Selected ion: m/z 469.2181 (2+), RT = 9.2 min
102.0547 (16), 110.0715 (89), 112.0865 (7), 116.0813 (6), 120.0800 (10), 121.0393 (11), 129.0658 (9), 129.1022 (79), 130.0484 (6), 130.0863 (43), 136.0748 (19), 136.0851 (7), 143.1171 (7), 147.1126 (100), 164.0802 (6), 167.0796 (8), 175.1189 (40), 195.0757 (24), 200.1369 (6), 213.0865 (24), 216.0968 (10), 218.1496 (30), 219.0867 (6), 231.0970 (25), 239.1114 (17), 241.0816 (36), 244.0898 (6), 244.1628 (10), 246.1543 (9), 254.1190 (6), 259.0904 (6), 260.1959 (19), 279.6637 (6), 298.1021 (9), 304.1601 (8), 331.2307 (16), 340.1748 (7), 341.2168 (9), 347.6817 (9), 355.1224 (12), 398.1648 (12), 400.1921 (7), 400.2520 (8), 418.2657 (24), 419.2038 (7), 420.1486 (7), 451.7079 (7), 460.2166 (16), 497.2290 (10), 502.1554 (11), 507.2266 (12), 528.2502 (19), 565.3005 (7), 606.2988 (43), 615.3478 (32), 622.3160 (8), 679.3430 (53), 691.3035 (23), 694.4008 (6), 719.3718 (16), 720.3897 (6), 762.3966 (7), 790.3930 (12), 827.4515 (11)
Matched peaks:
y(1) +K: 147.1126
y(2) +I: 260.1959
y(3) +A: 331.2307
y(4) +S: 418.2657
y(5) +M[+15.9949]: 565.3005
y(6) +G: 622.3160
y(7) +G: 679.3430
y(7)^2: 340.1748
b(2) +EE: 259.0904
y(1)-H2O: 129.1022
y(1)-NH3: 130.0863
y(4)-H2O: 400.2520
y(7)-CH4SO: 615.3478
b(2)-H2O: 241.0816
b(3)-H2O: 298.1021
b(4)-H2O: 355.1224
b(5)-H2O: 502.1554
a(1): 102.0547
a(2): 231.0970
precursor-H2O^2: 460.2166
int(EGG): 244.0898
Assignment: EEGGM[+15.9949]SAIK 99%
PTMs: oxidation on M5
Molecular formula: C37H64N10O16S
Share of listed intensity explained: 47%
Cleavages seen: 7 of 8
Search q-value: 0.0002
Neutral mass: 936.422 Da

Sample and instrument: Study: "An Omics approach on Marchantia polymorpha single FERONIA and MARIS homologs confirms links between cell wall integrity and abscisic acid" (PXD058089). The sample was taken from Marchantia polymorpha. Recorded for this sample: run type: fraction series; material: thallus with rhizoids; pooled conditions: Tak-1, Tak-2, Mpfer-1, Mpmri-1; extract: strong cation exchange fractionation; fraction: SCX fraction 8. Digested with trypsin. Note that the data were acquired on Q Exactive Plus with HCD fragmentation.